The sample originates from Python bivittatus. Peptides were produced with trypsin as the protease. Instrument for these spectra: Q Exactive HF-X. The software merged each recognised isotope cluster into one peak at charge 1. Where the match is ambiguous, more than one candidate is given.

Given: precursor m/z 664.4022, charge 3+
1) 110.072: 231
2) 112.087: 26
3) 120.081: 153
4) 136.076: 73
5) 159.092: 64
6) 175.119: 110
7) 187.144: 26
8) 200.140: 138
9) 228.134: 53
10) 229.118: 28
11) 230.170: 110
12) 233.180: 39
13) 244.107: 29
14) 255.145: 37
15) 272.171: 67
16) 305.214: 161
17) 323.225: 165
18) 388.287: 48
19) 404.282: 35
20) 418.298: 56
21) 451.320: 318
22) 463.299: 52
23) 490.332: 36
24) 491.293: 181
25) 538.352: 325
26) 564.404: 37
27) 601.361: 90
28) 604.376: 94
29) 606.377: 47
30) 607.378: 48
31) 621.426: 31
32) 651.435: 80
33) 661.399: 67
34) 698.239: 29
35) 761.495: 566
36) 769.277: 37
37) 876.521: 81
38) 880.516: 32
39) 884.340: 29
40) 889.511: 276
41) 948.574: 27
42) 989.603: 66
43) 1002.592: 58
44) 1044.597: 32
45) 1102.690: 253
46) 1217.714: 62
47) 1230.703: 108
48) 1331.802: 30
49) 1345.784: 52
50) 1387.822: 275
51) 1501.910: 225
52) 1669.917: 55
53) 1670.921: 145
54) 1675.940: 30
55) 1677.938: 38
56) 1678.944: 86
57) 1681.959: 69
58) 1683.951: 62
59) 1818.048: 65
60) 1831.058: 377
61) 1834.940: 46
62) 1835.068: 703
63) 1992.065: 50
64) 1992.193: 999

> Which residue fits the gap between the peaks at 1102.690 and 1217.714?
A residue mass of 115.027, that of aspartate (D), matches the observed gap of 115.024.

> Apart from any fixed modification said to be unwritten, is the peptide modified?
Yes. Mods: a TMTpro tag on the N-terminus, deamidation on N8 and a TMTpro tag on K10.

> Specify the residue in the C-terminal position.
The residue is arginine (R).

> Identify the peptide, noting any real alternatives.
[+304.2071]-WIGLDLIN[+0.9840]GK[+304.2071]PR
Estimated confidence: very strong
Other possibilities: none in contention

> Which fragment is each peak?
761.495 y4, 889.511 b5, 1387.822 y10, 1102.690 y7, 491.293 b1, 305.214 tag ion, 175.119 y1, 1230.703 b8, 604.376 b2, 876.521 y5, 272.171 y2, 661.399 b3, 989.603 y6, 159.092 imm(W), 1217.714 y8, 1002.592 b6, 463.299 a1, 255.145 y2-17, 112.087 imm(R-17)

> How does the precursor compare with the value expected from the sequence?
Referenced to the computed m/z of 664.4026, the error is -0.7 ppm.

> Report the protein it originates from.
T-complex protein 1 subunit alpha (TCP1, A0A9F2R870), residues 487 to 498.

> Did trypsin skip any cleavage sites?
Missed sites: 0.